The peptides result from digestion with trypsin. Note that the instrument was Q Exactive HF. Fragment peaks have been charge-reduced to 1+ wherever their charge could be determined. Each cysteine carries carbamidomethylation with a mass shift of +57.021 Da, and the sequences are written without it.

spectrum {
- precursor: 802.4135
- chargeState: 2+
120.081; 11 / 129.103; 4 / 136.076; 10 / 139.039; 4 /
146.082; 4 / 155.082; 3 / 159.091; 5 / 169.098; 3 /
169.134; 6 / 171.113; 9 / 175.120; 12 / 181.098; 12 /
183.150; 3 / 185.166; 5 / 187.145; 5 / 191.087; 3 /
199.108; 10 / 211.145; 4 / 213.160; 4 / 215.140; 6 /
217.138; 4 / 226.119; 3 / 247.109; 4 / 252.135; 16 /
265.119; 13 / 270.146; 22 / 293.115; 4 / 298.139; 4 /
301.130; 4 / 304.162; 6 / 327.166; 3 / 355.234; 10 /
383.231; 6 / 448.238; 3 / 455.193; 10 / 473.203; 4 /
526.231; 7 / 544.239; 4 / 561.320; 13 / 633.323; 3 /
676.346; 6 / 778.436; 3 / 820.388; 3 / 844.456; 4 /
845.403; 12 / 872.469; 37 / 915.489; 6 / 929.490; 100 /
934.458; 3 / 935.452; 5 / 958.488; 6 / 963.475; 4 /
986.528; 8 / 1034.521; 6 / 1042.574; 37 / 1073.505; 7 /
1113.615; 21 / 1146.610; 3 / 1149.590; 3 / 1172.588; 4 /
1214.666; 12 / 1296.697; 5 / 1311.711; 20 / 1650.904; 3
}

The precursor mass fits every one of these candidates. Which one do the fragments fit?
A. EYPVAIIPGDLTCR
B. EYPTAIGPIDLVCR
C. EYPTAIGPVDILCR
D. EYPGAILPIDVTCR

C fits best.

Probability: 99%
Peak assignments:
- 175.120: y1
- 448.238: y3
- 561.320: y4
- 676.346: y5
- 872.469: y7
- 929.490: y8
- 1042.574: y9
- 1113.615: y10
- 1214.666: y11
- 1311.711: y12
- 293.115: b2
- 473.203: b4-H2O
- 544.239: b5-H2O
- 265.119: a2
- 155.082: internal GP
- 171.113: internal IG
- 181.098: internal PT-H2O
- 199.108: internal PT
- 252.135: internal PTA-H2O
- 270.146: internal PTA
- 383.231: internal PTAI
- 136.076: Imm-Y